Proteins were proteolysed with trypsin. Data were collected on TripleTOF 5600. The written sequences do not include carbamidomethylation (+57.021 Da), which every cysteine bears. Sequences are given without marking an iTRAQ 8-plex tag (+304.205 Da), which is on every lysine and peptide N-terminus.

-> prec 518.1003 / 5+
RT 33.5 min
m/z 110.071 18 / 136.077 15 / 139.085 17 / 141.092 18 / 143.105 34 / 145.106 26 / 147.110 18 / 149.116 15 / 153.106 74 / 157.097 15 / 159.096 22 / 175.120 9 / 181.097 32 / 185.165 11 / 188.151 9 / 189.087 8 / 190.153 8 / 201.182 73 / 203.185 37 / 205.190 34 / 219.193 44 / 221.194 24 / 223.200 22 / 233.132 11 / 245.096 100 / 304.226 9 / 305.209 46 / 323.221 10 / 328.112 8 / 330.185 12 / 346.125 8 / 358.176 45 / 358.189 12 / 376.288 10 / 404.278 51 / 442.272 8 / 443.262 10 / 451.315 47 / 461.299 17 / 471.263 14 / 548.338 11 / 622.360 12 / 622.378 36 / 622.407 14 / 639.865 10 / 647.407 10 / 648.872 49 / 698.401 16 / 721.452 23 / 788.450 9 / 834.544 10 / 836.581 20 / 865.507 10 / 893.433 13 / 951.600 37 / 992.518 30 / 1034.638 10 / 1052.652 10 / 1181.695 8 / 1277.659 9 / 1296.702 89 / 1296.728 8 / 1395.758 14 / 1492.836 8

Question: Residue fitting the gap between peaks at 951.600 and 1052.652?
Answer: The gap comes to 101.052. The residue that fits is threonine (T), residue mass 101.048.

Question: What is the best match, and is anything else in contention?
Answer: VKDTEDVPM(ox)ILVGNK (confidence 99%)

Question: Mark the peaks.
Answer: y1 = 451.315; y3 = 622.378; y4 = 721.452; y5 = 834.544; b1 = 404.278; b2 = 836.581; b3 = 951.600; b4 = 1052.652; b5 = 1181.695; b6 = 1296.728; b6^2 = 648.872; b7^2 = 698.401; b8 = 1492.836; y2-17 = 548.338; b4-18 = 1034.638; b6-18^2 = 639.865; a1 = 376.288; int(DTE-18) = 328.112; int(DTE) = 346.125; int(PM(ox)I) = 358.176; int(PM(ox)IL) = 471.263; tag ion = 305.209

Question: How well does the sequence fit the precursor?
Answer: We calculate m/z 518.1046, so the error is -8.3 ppm.